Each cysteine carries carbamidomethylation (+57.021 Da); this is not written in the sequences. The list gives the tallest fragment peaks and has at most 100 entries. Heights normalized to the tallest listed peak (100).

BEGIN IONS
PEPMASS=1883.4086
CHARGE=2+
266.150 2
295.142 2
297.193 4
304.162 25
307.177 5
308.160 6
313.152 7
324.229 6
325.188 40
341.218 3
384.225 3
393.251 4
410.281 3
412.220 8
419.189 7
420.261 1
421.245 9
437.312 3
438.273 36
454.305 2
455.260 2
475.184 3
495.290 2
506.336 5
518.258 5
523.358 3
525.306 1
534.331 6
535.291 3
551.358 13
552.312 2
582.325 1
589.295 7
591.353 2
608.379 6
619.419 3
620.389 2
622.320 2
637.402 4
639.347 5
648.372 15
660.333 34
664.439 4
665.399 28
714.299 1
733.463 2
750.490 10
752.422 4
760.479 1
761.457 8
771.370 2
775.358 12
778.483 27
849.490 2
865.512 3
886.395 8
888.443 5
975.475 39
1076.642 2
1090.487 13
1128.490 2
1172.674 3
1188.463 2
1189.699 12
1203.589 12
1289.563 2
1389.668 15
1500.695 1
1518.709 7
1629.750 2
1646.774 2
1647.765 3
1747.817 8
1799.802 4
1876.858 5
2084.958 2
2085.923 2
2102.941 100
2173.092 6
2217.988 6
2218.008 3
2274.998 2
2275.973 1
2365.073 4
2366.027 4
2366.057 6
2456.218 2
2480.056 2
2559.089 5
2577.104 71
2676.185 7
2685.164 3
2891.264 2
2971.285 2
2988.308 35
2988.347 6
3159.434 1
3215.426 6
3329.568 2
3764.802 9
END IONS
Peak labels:
304.162	y2 +ER
419.189	y3 +D
518.258	y4 +V
589.295	y5 +A
660.333	y6 +A
775.358	y7 +D
888.443	y8 +L
975.475	y9 +S
1203.589	y11 +LD
1389.668	y12 +W
1518.709	y13 +E
1646.774	y14 +Q
1747.817	y15 +T
1876.858	y16 +E
2102.941	y18 +PE
2217.988	y19 +D
2676.185	y23
2988.347	y26 +PSQ
325.188	b3 +NPI
438.273	b4 +I
551.358	b5 +I
608.379	b6 +G
665.399	b7 +G
778.483	b8 +L
1189.699	b12
1500.695	y13-18
1629.750	y14-17
2084.958	y18-18
2085.923	y18-17
307.177	b3-18
308.160	b3-17
420.261	b4-18
421.245	b4-17
534.331	b5-17
591.353	b6-17
648.372	b7-17
760.479	b8-18
761.457	b8-17
1172.674	b12-17
297.193	a3
523.358	a5
637.402	a7
750.490	a8
295.142	internal PSQ-18
313.152	internal PSQ
324.229	internal PII
341.218	internal IIGG
412.220	internal PSQV
437.312	internal PIII
475.184	internal PDFD
714.299	internal PEETQE
1647.765	y14 13C
Assignment: NPIIIGGLPSQVPDFDPEETQEWLDSLDAAVDER 99%
Modifications: none
Precursor mass error: -0.8 ppm
Bond coverage: 24 of 33
From protein: Pyruvate dehydrogenase E1 component (aceE1, A0ABY3Z6V9)
Location: 8-41
Species: Streptomyces rimosus

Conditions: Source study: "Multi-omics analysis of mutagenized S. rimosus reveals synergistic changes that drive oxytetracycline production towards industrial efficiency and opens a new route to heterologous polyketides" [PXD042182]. Species sampled: Streptomyces rimosus subsp. rimosus. Sample details: material: cells. The sample was digested using trypsin. The peptides were measured on Q Exactive HF. The software merged each recognised isotope cluster into one peak at charge 1.